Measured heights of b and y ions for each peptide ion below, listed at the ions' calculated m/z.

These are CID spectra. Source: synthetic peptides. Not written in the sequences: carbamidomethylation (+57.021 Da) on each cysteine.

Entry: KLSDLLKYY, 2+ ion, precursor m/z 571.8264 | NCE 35
182.081 64 y1
242.186 83 b2
279.168 2 b5 2+
329.218 31 b3
345.145 636 y2
350.207 1 y5 2+
444.245 215 b4
451.237 1 y7 2+
473.239 281 y3
481.289 886 b8 2+
507.779 7 y8 2+
557.329 123 b5
586.324 70 y4
670.413 362 b6
699.408 178 y5
798.508 999 b7
814.435 60 y6
901.467 312 y7
961.572 90 b8
1014.551 249 y8

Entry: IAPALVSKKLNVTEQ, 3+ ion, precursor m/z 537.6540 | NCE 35
185.128 53 b2
276.119 2 y2
282.181 2 b3
353.218 1 b4
377.167 4 y3
416.232 1 y7 2+
466.302 4 b5
476.235 999 y4
480.280 1 y8 2+
511.342 5 b10 2+
523.796 2 y9 2+
565.371 5 b6
568.364 3 b11 2+
573.330 8 y10 2+
590.278 4 y5
617.898 15 b12 2+
629.872 12 y11 2+
652.403 2 b7
665.390 11 y12 2+
668.422 18 b13 2+
703.362 1 y6
713.917 581 y13 2+
732.943 162 b14 2+
749.435 63 y14 2+
780.498 1 b8
831.457 2 y7
908.593 1 b9
959.552 1 y8
1046.584 1 y9
1258.737 1 y11

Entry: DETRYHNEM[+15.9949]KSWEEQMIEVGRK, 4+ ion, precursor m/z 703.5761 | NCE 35
230.156 34 y4 2+
234.482 16 y6 3+
245.077 365 b2
268.121 19 b6 3+
278.162 6 y7 3+
303.214 19 y2
320.848 9 y8 3+
333.148 49 b5 2+
346.124 28 b3
349.149 29 b8 3+
351.219 159 y6 2+
360.235 122 y3
363.862 23 y9 3+
398.161 25 b9 3+
401.678 108 b6 2+
406.876 55 y10 3+
416.739 82 y7 2+
440.859 21 b10 3+
458.699 108 b7 2+
459.304 492 y4
468.903 38 y11 3+
469.870 24 b11 3+
480.768 89 y8 2+
502.226 48 b4
523.220 131 b8 2+
531.897 103 b12 3+
545.290 71 y9 2+
588.346 992 y5
589.624 487 y14 3+
596.738 323 b9 2+
609.811 115 y10 2+
617.925 239 b14 3+
632.638 280 y15 3+
660.786 547 b10 2+
665.289 999 b5
670.652 819 y16 3+
716.338 65 y17 3+
741.986 102 b17 3+
746.367 274 y12 2+
770.693 114 y18 3+
810.414 69 y13 2+
818.023 128 b19 3+
822.727 110 y19 3+
832.471 449 y7
837.030 25 b20 3+
856.409 188 y20 3+
861.862 190 b13 2+
883.932 249 y14 2+
889.064 88 b21 3+
899.423 52 y21 3+
916.391 137 b7
926.384 245 b14 2+
948.453 150 y15 2+
960.530 76 y8
990.413 834 b15 2+
1005.475 138 y16 2+
1045.433 69 b8
1055.933 427 b16 2+
1112.475 100 b17 2+
1155.536 10 y18 2+
1176.997 54 b18 2+
1192.469 43 b9
1218.615 4 y10
1233.586 12 y19 2+
1320.564 15 b10
1407.596 10 b11
1593.675 5 b12
1851.760 8 b14

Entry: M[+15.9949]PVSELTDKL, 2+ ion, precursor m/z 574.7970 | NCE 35
245.095 147 b2
260.197 126 y2
295.181 27 y5 2+
344.164 200 b3
375.224 93 y3
403.219 26 y7 2+
431.196 52 b4
452.753 100 y8 2+
476.271 216 y4
501.279 129 y9 2+
509.250 999 b9 2+
560.238 152 b5
589.356 175 y5
673.323 114 b6
718.398 76 y6
774.370 92 b7
805.430 353 y7
889.397 305 b8
904.499 209 y8
1001.551 69 y9
1017.492 82 b9

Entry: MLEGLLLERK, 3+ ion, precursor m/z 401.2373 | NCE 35
147.113 2 y1
152.111 7 y2 2+
245.132 76 b2
273.174 9 y4 2+
303.214 15 y2
329.716 6 y5 2+
374.174 8 b3
414.769 52 y7 2+
431.196 1 b4
432.257 16 y3
479.290 872 y8 2+
528.299 3 b9 2+
535.832 999 y9 2+
545.341 37 y4
657.364 6 b6
658.425 9 y5
770.448 1 b7
771.509 1 y6
828.530 2 y7
899.491 2 b8
957.573 1 y8

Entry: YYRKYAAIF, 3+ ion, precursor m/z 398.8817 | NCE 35
166.086 153 y1
242.121 1 b3 2+
279.170 4 y2
306.169 1 b4 2+
327.134 7 b2
387.700 4 b5 2+
421.245 1 y4
423.219 6 b6 2+
434.756 1 y7 2+
458.737 18 b7 2+
483.235 2 b3
515.279 999 b8 2+
611.330 1 b4
774.393 1 b5
845.430 1 b6
868.504 1 y7
916.468 1 b7

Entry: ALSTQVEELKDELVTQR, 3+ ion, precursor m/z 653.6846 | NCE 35
185.128 5 b2
252.150 3 y4 2+
272.160 8 b3
303.178 16 y2
308.692 3 y5 2+
373.208 7 b4
373.214 7 y6 2+
404.225 94 y3
494.775 21 y8 2+
501.267 14 b5
503.294 135 y4
550.303 5 b10 2+
551.317 42 y9 2+
600.335 20 b6
607.817 9 b11 2+
615.838 24 y10 2+
616.378 64 y5
672.338 72 b12 2+
680.359 71 y11 2+
728.880 122 b13 2+
729.378 122 b7
729.894 138 y12 2+
745.420 13 y6
778.414 67 b14 2+
793.923 73 y13 2+
828.938 27 b15 2+
844.447 115 y14 2+
858.420 20 b8
860.447 31 y7
887.963 999 y15 2+
892.967 9 b16 2+
944.505 6 y16 2+
971.504 21 b9
988.542 2 y8
1099.599 4 b10
1101.626 1 y9
1214.626 1 b11
1230.669 1 y10
1343.669 5 b12
1359.711 1 y11
1456.753 2 b13
1458.780 1 y12
1555.821 1 b14

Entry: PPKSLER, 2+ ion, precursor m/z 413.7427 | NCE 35
175.119 439 y1
195.113 77 b2
262.166 20 b5 2+
304.162 77 y2
316.690 158 y5 2+
323.208 145 b3
365.216 999 y6 2+
410.240 4 b4
417.246 18 y3
504.278 339 y4
523.324 51 b5
632.373 229 y5
652.366 184 b6
729.425 524 y6

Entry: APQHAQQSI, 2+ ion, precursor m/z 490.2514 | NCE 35
169.097 8 b2
219.134 402 y2
253.130 3 b5 2+
297.156 13 b3
317.159 34 b6 2+
342.177 3 y6 2+
347.193 224 y3
381.188 245 b7 2+
406.206 35 y7 2+
424.704 999 b8 2+
434.215 265 b4
454.733 197 y8 2+
475.251 127 y4
505.252 182 b5
546.288 66 y5
633.310 613 b6
683.347 69 y6
761.369 806 b7
811.406 27 y7
848.401 99 b8
908.458 1 y8